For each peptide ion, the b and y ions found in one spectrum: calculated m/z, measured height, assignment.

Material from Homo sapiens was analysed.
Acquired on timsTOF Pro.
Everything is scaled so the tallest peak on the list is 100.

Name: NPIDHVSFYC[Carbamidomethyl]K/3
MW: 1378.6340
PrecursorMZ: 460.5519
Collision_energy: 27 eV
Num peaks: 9
307.143 79 y2
470.207 75 y3
577.273 91 b5
617.275 95 y4
633.303 60 y10++
676.341 74 b6
704.307 100 y5
803.376 51 y6
940.435 86 y7

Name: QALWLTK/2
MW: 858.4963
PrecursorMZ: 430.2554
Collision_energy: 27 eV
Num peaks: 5
248.160 60 y2
361.245 100 y3
547.324 72 y4
660.408 34 y5
731.445 58 y6

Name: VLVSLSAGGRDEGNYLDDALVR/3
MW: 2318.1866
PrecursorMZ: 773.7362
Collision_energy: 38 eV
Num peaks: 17
399.260 52 b4
458.309 43 y4
482.759 51 y8++
573.336 95 y5
670.413 31 b7
688.362 44 y6
796.887 55 y14++
801.446 49 y7
825.398 100 y15++
860.916 86 y16++
904.432 85 y17++
940.557 46 b10
960.974 64 y18++
964.510 36 y8
1004.490 86 y19++
1054.024 91 y20++
1110.566 66 y21++

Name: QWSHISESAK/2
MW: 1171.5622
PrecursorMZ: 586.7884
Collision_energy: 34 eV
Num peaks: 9
305.182 49 y3
402.177 16 b3
434.225 36 y4
521.257 48 y5
634.341 60 y6
771.400 100 y7
858.432 84 y8
1026.464 44 b9
1044.511 16 y9